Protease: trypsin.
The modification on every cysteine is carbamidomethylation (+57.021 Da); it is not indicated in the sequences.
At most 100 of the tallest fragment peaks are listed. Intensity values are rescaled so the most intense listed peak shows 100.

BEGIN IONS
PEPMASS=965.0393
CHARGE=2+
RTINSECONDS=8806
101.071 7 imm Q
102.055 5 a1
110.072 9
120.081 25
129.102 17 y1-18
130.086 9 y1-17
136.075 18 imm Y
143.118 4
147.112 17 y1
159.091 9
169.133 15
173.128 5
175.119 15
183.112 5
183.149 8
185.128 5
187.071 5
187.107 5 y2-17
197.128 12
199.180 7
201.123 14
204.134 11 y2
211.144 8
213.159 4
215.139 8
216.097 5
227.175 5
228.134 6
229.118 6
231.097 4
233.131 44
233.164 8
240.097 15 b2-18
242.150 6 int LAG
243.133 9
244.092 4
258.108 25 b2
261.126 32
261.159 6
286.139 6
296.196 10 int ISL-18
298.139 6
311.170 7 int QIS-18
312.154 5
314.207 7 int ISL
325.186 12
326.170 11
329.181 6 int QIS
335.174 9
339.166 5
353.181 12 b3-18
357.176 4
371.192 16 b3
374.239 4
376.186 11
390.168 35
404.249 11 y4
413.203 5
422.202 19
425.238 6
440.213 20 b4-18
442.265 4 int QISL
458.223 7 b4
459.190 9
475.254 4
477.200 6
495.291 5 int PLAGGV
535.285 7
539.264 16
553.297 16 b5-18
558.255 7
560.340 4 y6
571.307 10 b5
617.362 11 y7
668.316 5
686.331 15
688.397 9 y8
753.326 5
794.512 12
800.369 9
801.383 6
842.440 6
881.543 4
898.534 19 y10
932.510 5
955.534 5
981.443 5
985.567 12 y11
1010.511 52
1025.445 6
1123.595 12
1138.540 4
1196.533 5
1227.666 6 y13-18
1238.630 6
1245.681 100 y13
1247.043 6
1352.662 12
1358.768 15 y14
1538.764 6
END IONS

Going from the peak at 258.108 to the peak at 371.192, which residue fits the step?
A residue mass of 113.084, that of leucine or isoleucine (L/I), matches the observed gap of 113.084.

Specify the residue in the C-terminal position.
K (lysine).

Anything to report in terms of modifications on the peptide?
Nope.

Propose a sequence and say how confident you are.
EQISLLPYSPLAGGVLSGK (prob. 99%)

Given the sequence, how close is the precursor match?
The expected m/z is 965.0382, making the error +1.1 ppm.

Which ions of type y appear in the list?
y1, y2, y4, y6, y7, y8, y10, y11, y13 and y14.